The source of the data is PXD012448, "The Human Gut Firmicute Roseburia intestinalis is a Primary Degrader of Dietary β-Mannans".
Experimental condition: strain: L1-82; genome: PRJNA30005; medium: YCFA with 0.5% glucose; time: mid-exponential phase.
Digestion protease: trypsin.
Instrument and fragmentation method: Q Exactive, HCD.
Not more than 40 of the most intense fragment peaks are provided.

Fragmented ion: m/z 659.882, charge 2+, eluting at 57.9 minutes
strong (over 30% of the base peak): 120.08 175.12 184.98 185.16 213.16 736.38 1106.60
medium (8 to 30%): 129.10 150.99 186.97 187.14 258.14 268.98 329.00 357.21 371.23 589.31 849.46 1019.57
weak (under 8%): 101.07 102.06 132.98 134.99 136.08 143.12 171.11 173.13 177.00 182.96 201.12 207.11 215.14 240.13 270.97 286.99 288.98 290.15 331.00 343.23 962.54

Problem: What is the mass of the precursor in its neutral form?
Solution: First m/z − 1.00728, then × 2: 1317.749 Da.

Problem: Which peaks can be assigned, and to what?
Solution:
ion	m/z
y1	175.12
y2	290.15
y4	589.31
y5	736.38
y6	849.46
y7	962.54
y8	1019.57
y9	1106.60
b2	213.16
b4	357.21
a2	185.16
internal GL-CO	143.12
internal GL	171.11
internal IS-CO	173.13
internal IS	201.12
internal ISG-H2O	240.13
internal ISG	258.14
internal ISGL	371.23
immonium F	120.08

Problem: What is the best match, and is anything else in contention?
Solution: VISGLIFWIDR
Estimated probability: 99%
Other contenders: none close

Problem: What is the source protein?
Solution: GAPS4 PD-(D/E)XK nuclease domain-containing protein (RIL182_00658, C7G545), residues 127 to 137.